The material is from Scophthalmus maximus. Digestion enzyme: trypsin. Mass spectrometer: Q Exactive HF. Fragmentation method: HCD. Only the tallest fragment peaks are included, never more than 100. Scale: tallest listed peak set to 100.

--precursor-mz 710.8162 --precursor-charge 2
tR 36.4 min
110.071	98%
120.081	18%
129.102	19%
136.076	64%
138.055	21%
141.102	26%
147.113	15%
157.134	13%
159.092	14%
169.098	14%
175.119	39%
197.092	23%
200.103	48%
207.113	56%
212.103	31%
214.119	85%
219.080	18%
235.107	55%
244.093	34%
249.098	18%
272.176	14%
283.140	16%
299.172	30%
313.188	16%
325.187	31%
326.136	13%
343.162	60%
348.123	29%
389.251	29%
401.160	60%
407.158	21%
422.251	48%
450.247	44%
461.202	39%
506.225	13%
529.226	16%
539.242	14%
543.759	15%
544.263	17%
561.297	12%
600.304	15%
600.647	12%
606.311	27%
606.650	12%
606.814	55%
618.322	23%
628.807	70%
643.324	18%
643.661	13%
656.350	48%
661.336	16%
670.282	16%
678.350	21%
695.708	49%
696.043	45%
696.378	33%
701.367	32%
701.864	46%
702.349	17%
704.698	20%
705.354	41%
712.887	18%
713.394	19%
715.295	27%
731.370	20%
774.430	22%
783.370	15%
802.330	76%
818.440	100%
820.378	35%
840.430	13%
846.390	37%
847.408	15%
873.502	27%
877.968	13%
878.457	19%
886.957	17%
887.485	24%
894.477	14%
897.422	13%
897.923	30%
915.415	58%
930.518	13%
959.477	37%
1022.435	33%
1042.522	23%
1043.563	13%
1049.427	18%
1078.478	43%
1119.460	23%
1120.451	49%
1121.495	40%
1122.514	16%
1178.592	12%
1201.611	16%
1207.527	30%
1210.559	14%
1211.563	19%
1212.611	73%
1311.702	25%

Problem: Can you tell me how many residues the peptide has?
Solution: Residue count: 11.

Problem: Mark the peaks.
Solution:
110.07: Imm-H
136.08: Imm-Y
159.09: Imm-W
197.09: b2-NH3
214.12: b2
326.14: b3-NH3
343.16: b3
401.16: y3
407.16: internal NEY
506.23: b4
715.30: y5
802.33: y6
915.42: y7
1078.48: y8
1207.53: y9

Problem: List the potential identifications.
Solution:
1) VNEYLSWQHMN (99%)

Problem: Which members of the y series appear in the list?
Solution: y3, y5, y6, y7, y8 and y9.